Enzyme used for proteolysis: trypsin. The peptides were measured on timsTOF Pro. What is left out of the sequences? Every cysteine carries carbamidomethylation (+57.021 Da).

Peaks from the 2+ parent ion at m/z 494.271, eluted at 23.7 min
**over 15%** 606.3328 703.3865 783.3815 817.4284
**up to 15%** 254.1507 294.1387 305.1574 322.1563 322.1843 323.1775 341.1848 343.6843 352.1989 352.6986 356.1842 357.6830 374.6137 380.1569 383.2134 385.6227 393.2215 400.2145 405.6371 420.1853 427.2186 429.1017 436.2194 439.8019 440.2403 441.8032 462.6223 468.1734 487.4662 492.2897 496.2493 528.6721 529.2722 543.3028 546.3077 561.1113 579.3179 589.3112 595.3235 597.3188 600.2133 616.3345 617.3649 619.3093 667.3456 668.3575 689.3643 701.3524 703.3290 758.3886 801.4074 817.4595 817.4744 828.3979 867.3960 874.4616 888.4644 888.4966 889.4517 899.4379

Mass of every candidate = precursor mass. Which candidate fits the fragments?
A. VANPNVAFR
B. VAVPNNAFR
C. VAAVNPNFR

A = VANPNVAFR. Per candidate, the matched b and y ions number 10 for A, 5 for B and 3 for C.

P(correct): 0.99
Assignments:
* 305.1574 = y2-NH3
* 322.1843 = y2
* 343.6843 = y6-NH3 2+
* 352.1989 = y6 2+
* 393.2215 = y3
* 436.2194 = y8-NH3 2+
* 492.2897 = y4
* 496.2493 = b5
* 529.2722 = internal PNVAF
* 589.3112 = y5-NH3
* 595.3235 = b6
* 606.3328 = y5
* 703.3865 = y6
* 817.4284 = y7
* 888.4644 = y8